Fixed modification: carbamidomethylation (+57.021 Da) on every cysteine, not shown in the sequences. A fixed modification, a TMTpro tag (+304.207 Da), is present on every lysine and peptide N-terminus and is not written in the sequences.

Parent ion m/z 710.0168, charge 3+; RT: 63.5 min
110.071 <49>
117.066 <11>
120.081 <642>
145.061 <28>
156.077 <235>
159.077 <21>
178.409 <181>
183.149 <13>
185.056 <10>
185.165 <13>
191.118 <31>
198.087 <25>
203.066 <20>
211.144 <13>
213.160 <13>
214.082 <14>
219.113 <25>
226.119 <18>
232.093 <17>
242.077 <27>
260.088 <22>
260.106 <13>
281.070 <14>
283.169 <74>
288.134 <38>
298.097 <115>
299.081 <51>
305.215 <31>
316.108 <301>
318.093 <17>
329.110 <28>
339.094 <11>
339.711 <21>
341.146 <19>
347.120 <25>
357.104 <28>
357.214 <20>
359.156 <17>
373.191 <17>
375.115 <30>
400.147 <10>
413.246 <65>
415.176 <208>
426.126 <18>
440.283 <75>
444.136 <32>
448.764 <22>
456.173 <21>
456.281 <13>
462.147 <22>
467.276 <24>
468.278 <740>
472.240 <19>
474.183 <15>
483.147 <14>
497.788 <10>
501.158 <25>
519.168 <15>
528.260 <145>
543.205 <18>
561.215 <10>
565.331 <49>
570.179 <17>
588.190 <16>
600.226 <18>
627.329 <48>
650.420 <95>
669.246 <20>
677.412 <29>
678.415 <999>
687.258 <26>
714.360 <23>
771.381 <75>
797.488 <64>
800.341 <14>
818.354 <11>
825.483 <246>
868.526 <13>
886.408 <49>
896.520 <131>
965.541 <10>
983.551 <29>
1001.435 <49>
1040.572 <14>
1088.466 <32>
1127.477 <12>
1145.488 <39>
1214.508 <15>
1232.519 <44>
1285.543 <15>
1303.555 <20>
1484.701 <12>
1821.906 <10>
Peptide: YPLFASGSDDGSVIVCH
Match probability: 0.99
Chemical formula: C88[13C]7H143N21[15N]2O30S
Bond coverage: 16 of 16
Taxon: Homo sapiens
Measured neutral mass: 2127.029 Da
Specificity: one end was not made by the enzyme
Residues the ladder does not order: none
Interpreted peaks: 156.077 [y1], 316.108 [y2], 415.176 [y3], 528.260 [y4], 627.329 [y5], 714.360 [y6], 771.381 [y7], 886.408 [y8], 1001.435 [y9], 1088.466 [y10], 1145.488 [y11], 1232.519 [y12], 1303.555 [y13], 468.278 [b1], 565.331 [b2], 678.415 [b3], 825.483 [b4], 896.520 [b5], 983.551 [b6], 1040.572 [b7], 298.097 [y2-18], 1127.477 [y11-18], 1214.508 [y12-18], 1285.543 [y13-18], 965.541 [b6-18], 440.283 [a1], 650.420 [a3], 797.488 [a4], 868.526 [a5], 117.066 [int(SG-28)], 145.061 [int(SG)], 159.077 [int(AS)], 183.149 [int(PL-28)], 185.056 [int(SD-18)], 185.165 [int(VI-28)], 191.118 [int(FA-28)], 203.066 [int(SD)], 211.144 [int(PL)], 213.160 [int(VI)], 214.082 [int(SGS-18)], 219.113 [int(FA)], 232.093 [int(SGS)], 242.077 [int(GSD-18)], 260.088 [int(GSD)], 260.106 [int(VC)], 318.093 [int(SDD)], 347.120 [int(SGSD)], 357.214 [int(GSVI)], 359.156 [int(DGSV)], 373.191 [int(IVC)], 375.115 [int(GSDD)], 110.071 [immonium H], 120.081 [immonium F], 305.215 [tag ion]

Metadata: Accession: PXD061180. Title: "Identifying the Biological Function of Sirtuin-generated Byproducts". The sample was prepared from Homo sapiens. Experimental condition: strain: HCT116; material: cell lysate; extract: soluble fraction after 48-58 °C heat gradient; multiplexed treatments: water control, O-acetyl-ADP-ribose, ADP-ribose, nicotinamide, NAD, AMP (1 mM each). The proteins had been digested by trypsin. Spectra were recorded on Orbitrap Fusion Lumos using HCD fragmentation.